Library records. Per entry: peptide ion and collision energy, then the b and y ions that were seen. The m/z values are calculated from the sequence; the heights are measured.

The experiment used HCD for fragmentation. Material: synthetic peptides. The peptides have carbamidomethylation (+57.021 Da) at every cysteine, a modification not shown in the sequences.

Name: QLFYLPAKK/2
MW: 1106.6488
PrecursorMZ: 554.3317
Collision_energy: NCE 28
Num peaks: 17
147.113 146 y1
242.150 250 b2
275.208 110 y2
346.245 41 y3
360.226 24 y6^2+
389.218 114 b3
433.760 169 y7^2+
443.298 999 y4
481.279 33 b8^2+
490.302 31 y8^2+
552.282 25 b4
556.382 463 y5
665.366 16 b5
719.445 488 y6
866.513 871 y7
961.551 15 b8
979.598 73 y8

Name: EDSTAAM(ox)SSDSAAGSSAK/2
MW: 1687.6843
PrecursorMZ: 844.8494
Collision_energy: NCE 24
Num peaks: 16
147.113 131 y1
305.182 268 y3
449.235 486 y5
504.194 138 b5
520.273 432 y6
575.231 360 b6
678.342 204 y8
722.266 250 b7
793.369 398 y9
809.298 151 b8
880.401 487 y10
967.433 999 y11
1011.357 216 b10
1114.468 991 y12
1185.505 729 y13
1240.463 211 b13

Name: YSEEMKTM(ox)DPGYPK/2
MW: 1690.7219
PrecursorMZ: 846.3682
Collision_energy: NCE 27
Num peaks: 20
147.113 9 y1
244.166 449 y2
251.103 17 b2
380.145 18 b3
509.188 55 b4
561.303 999 y5
592.278 13 y10^2+
640.228 42 b5
656.799 24 y11^2+
676.330 15 y6
721.321 58 y12^2+
764.837 69 y13^2+
823.365 19 y7
869.371 23 b7
924.413 93 y8
1016.406 19 b8
1052.508 47 y9
1131.433 570 b9
1183.549 44 y10
1448.571 120 b12

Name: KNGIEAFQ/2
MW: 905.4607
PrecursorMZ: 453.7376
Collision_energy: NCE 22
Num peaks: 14
147.076 999 y1
243.145 20 b2
271.650 3 b5^2+
294.145 282 y2
300.167 7 b3
307.169 18 b6^2+
365.182 42 y3
380.703 34 b7^2+
413.251 64 b4
494.225 44 y4
542.293 124 b5
613.330 463 b6
664.330 6 y6
760.399 858 b7

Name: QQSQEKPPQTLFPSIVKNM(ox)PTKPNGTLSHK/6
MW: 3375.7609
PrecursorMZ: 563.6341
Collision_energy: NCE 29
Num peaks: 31
147.113 53 y1
257.124 57 b2
284.172 25 y2
344.156 22 b3
365.180 11 b6^2+
371.204 14 y3
413.706 13 b7^2+
427.230 43 y8^2+
442.899 9 y12^3+
462.233 37 b8^2+
491.277 21 y9^2+
526.262 86 b9^2+
556.635 60 y15^3+
576.786 205 b10^2+
590.328 42 y11^2+
594.329 75 y16^3+
601.258 15 b5
623.340 215 y17^3+
633.328 123 b11^2+
655.691 999 y18^3+
663.845 14 y12^2+
684.369 28 b18^3+
704.714 162 y19^3+
706.862 21 b12^2+
720.867 46 y13^2+
729.353 24 b6
784.914 50 y14^2+
834.448 47 y15^2+
853.453 96 y8
890.991 19 y16^2+
934.507 31 y17^2+

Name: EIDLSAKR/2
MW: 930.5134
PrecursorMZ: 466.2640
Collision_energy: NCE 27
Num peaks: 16
175.119 140 y1
231.145 23 y4^2+
243.134 157 b2
287.687 241 y5^2+
303.214 64 y2
345.201 349 y6^2+
358.161 115 b3
374.251 185 y3
401.743 177 y7^2+
461.283 815 y4
471.245 15 b4
558.277 6 b5
574.367 291 y5
689.394 999 y6
757.409 9 b7
802.478 16 y7

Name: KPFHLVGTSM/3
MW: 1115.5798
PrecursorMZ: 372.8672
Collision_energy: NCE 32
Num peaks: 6
150.058 999 y1
237.090 145 y2
373.223 297 b3
510.282 694 b4
623.366 323 b5
779.456 111 b7